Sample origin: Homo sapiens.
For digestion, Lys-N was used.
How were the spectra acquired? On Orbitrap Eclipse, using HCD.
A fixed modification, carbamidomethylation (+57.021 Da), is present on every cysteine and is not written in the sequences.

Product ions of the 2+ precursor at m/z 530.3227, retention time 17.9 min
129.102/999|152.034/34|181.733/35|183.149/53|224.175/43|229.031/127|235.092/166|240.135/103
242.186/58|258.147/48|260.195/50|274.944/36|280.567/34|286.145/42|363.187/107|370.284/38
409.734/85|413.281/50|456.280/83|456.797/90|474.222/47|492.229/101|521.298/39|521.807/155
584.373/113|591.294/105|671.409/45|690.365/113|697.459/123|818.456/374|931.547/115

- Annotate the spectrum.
  m/z 235.092: y2
m/z 363.187: y3
m/z 492.229: y4
m/z 591.294: y5
m/z 690.365: y6
m/z 818.456: y7
m/z 409.734: y7++
m/z 931.547: y8
m/z 242.186: b2
m/z 370.284: b3
m/z 697.459: b6
m/z 413.281: b7++
m/z 456.797: b8++
m/z 474.222: y4-H2O
m/z 224.175: b2-H2O
m/z 521.807: precursor-NH3++
m/z 240.135: int(EK-H2O)
m/z 258.147: int(EK)
m/z 456.280: int(KVVE)

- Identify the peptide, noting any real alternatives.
  KIKVVEKSE
P(correct): 0.99
Other contenders: none found

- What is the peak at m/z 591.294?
  The peak at m/z 591.294 belongs to y5, i.e. the last 5 residues (VEKSE), charge 1+.

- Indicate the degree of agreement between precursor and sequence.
  m/z calculated: 530.3241. Resulting error: -2.6 ppm.

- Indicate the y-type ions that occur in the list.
  y2, y3, y4, y5, y6, y7 and y8.

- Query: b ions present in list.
  b2, b3, b6, b7 and b8.